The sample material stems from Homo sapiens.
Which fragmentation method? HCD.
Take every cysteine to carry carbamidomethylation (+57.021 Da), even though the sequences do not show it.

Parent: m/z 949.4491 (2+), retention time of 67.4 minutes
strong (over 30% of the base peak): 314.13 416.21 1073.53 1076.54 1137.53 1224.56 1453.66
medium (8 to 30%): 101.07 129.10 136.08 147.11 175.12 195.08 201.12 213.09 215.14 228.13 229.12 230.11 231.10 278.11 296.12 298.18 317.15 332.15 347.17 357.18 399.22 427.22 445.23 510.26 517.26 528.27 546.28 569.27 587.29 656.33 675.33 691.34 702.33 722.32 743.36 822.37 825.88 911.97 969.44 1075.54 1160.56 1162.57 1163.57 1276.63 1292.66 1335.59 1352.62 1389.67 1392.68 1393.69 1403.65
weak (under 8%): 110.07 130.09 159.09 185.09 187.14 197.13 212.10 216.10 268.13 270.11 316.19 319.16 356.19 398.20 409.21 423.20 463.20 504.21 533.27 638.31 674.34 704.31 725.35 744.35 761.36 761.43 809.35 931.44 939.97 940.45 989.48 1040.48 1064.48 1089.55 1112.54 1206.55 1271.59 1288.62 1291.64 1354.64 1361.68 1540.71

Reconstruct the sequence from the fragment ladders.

A neutral mass of 1896.884 Da follows from the precursor at m/z 949.4491 with charge 2+.

y ladder (C-terminus first), start = water + proton (19.018):
y1 147.11: +128.09 = K
y3 319.16: +172.05 = possibly D + G
y4 416.21: +97.05 = P
y5 517.26: +101.05 = T
y7 675.33: +158.07 = possibly A + S, or G + T
y8 822.37: +147.04 = M(+15.99)
y9 969.44: +147.07 = F
y10 1040.48: +71.04 = A
y11 1137.53: +97.05 = P
y12 1224.56: +87.03 = S
y13 1352.62: +128.06 = Q
y14 1453.66: +101.04 = T
Spacing between the final y ion and MH+: 444.23 = a stretch that the mass alone does not identify

b series (read from the N-terminus; start 1.007, a proton):
b2 231.10: +230.09 = possibly E + T, or M + V
b3 332.15: +101.05 = T
b4 445.23: +113.08 = L/I
b5 546.28: +101.05 = T
b7 761.36: +215.08 = possibly N + T, or Q + S

Sequence with mass gaps: {230.09}TLTQSPAFM[+15.9949]{158.07}TP{172.05}K. L stands for leucine or isoleucine, which have the same mass.

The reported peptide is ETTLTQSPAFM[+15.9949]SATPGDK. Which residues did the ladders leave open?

ET accounts for the 230.09 gap (calc. 230.090).
SA accounts for the 158.07 gap (calc. 158.069).
GD accounts for the 172.05 gap (calc. 172.048).
The whole peptide comes to 1896.878 Da, against 1896.884 measured.

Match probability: 0.99
Fragment matches:
- 416.21: y4
- 1137.53: y11
- 1224.56: y12
- 314.13: b3-H2O
- 1453.66: y14
- 1073.53: y11-CH4SO
- 332.15: b3
- 528.27: b5-H2O
- 517.26: y5
- 1160.56: y12-CH4SO
- 427.22: b4-H2O
- 1352.62: y13
- 101.07: immonium Q
- 675.33: y7
- 215.14: internal TL
- 357.18: internal SATP
- 743.36: b7-H2O
- 230.11: internal TQ
- 1389.67: y14-CH4SO
- 1335.59: y13-NH3
- 147.11: y1
- 822.37: y8
- 213.09: b2-H2O
- 298.18: internal TTL-H2O
- 129.10: y1-H2O
- 317.15: internal TQS
- 825.88: y16-NH3++
- 231.10: b2
- 969.44: y9
- 546.28: b5
- 445.23: b4
- 656.33: b6-H2O
- 569.27: y11++
- 270.11: internal PGD
- 1040.48: y10
- 130.09: y1-NH3
- 185.09: internal SP
- 187.14: internal TL-CO
- 316.19: internal TTL
- 197.13: internal TL-H2O
- 212.10: internal TQ-H2O
- 216.10: internal QS
- 761.36: b7
- 398.20: y4-H2O
- 1288.62: y13-CH4SO
- 940.45: precursor-H2O++
- 319.16: y3
- 463.20: internal PAFM[+15.9949]